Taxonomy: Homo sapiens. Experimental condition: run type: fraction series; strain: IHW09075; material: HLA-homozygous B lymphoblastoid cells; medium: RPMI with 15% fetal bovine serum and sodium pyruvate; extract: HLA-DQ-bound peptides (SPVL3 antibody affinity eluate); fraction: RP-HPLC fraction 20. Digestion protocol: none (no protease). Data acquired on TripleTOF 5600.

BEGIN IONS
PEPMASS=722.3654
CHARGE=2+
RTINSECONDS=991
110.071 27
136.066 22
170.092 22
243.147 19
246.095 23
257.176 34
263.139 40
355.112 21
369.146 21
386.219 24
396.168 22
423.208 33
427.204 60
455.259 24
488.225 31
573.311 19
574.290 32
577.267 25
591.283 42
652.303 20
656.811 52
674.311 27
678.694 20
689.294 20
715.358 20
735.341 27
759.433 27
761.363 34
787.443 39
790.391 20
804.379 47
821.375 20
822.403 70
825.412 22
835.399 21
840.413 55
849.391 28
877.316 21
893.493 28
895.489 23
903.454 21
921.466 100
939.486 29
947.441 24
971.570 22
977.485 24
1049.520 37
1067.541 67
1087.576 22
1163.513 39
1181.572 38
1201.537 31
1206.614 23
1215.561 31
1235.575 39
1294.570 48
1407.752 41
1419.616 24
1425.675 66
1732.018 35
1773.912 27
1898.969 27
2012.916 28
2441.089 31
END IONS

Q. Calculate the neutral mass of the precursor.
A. Neutral mass: 1442.716 Da; formula: (m/z − 1.00728) × 2.

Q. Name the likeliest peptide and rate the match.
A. TTHSPAGTSVQNML, probability 99%

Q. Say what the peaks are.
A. 921.466 b10-H2O | 822.403 b9-H2O | 1067.541 b11 | 427.204 b4 | 840.413 b9 | 656.811 b13^2 | 1294.570 b13-H2O | 591.283 b12^2 | 263.139 y2 | 1163.513 b12-H2O | 1181.572 b12 | 1049.520 b11-H2O | 423.208 internal-THSP | 488.225 y4-NH3 | 939.486 b10 | 849.391 y8 | 674.311 y6-NH3 | 110.071 imm. H | 735.341 b8-H2O | 577.267 b6-H2O | 246.095 internal-NM | 903.454 y9-NH3 | 652.303 b7